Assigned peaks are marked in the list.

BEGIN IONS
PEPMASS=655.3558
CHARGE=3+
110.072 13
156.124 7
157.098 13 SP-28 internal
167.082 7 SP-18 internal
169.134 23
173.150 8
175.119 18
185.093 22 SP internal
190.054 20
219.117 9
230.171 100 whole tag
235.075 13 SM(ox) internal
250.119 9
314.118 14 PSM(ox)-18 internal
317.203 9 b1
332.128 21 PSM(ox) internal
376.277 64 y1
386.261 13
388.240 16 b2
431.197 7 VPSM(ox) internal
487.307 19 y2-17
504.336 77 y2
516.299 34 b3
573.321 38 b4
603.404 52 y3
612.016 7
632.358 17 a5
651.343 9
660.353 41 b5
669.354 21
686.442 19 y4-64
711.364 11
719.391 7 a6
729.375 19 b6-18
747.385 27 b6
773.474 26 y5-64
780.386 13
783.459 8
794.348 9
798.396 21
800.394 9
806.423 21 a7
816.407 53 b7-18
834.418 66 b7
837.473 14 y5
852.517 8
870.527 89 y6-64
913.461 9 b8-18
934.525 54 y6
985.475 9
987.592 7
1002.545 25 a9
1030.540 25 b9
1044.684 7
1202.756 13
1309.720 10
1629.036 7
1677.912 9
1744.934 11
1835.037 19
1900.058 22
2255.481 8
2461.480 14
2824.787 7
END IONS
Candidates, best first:
  (tmt)-SAQGSSSPVPSM(ox)VQK(tmt): confident
Formula: C77[13C]8H144N20[15N]2O28S | Intensity explained: 73% | Cleavages seen: 12 of 14 | Protein: Nuclear pore complex protein Nup214 (NUP214, P35658) | Position in protein: 651-665 | Species: Homo sapiens

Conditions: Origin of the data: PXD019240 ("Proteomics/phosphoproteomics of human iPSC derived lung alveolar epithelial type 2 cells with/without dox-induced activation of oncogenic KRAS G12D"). Source organism: Homo sapiens. Protease for the digest: trypsin. Source instrument: Q Exactive HF-X. These are deconvoluted peaks, so an ion of higher charge, the precursor included, can appear at its 1+ m/z.